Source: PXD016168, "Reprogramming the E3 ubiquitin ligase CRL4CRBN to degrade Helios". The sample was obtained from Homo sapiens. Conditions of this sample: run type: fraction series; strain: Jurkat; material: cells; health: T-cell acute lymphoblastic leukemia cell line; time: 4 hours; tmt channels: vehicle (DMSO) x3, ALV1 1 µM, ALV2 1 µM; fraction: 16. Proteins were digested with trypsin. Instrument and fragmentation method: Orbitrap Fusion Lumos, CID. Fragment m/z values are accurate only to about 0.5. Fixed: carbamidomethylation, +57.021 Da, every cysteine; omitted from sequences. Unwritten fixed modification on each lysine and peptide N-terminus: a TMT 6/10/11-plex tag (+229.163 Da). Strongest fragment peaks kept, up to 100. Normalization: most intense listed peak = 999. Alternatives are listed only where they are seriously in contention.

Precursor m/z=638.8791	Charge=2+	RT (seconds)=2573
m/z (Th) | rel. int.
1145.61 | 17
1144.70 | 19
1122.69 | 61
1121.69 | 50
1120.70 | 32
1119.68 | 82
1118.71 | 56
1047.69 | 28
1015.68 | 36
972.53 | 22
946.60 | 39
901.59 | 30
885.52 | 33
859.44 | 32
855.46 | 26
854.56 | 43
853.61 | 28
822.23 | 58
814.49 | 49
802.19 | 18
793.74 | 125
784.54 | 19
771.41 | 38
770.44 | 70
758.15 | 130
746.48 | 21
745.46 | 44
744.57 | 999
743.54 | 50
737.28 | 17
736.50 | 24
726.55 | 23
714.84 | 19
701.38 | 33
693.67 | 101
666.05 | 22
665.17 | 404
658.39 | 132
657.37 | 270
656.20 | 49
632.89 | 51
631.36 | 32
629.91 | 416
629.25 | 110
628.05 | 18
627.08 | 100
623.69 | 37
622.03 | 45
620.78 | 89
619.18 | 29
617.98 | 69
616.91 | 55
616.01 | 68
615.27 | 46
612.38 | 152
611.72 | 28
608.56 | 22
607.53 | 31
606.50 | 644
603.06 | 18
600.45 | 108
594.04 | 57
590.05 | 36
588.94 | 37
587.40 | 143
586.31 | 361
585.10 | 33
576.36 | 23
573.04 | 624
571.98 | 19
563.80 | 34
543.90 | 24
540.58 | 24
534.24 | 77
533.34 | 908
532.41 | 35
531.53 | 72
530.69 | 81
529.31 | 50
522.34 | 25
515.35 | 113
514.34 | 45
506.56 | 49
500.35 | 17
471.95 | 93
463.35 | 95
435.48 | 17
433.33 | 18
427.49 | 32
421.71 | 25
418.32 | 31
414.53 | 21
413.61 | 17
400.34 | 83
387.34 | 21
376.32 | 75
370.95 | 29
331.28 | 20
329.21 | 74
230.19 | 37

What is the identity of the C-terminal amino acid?
K, that is, lysine.

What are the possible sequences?
1. TSDPLASK (confidence 99%)

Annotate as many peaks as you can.
744.57 → y_5
533.34 → b_3
629.91 → precursor-H2O++
612.38 → b_4-H2O
515.35 → b_3-H2O
463.35 → y_2
400.34 → b_2-H2O
376.32 → y_1
743.54 → b_5
814.49 → b_6
745.46 → y_5 isotope
946.60 → y_7
418.32 → b_2
901.59 → b_7
726.55 → y_5-H2O
331.28 → b_1

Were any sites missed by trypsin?
No missed sites.

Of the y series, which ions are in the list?
y1, y2, y5 and y7.